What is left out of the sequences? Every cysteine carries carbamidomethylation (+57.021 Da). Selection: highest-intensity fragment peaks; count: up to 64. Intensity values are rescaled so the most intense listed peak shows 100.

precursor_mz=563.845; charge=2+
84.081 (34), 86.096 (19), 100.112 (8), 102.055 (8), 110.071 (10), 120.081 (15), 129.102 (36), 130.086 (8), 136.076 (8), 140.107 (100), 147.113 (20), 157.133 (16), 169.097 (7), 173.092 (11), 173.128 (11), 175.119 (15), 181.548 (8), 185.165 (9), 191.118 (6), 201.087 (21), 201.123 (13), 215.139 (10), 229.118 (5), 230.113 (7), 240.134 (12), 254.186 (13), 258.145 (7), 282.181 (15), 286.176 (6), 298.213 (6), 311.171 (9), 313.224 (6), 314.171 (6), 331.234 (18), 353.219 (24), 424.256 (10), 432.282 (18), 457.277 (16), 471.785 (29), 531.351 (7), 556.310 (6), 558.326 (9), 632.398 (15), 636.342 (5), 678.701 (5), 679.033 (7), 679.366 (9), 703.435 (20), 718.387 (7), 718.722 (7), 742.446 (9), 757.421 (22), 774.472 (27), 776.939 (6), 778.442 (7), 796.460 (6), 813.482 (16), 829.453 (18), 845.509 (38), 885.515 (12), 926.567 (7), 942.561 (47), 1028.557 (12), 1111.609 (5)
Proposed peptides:
- APLAAPFKRR (very high)
Modifications: none; Calculated monoisotopic mass: 1125.6771 Da; Cleavages seen: 5 of 9; Residues whose order the peaks leave open: A1-P2, P6-R9
Ion assignments:
175.12 → y1+ +R
703.44 → y5+
774.47 → y6+ +A
845.51 → y7+ +A
169.10 → b2+ +AP
282.18 → b3+ +L
353.22 → b4+ +A
424.26 → b5+ +A
254.19 → a3+
240.13 → AAP internal
84.08 → immonium K-NH3
86.10 → immonium L/I
120.08 → immonium F

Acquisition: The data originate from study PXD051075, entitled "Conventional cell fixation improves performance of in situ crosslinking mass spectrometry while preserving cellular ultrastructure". Species listed for the study: Escherichia coli and Homo sapiens. Recorded for this sample: strain: A549; material: cells; treatment: 4% formaldehyde fixation; dose: 1 mM labeling reagent; time: 30 min labeling; medium: Ham's F-12K with 10% FBS. Peptides were generated by digestion with trypsin. Precursors were fragmented using HCD; instrument: Orbitrap Eclipse.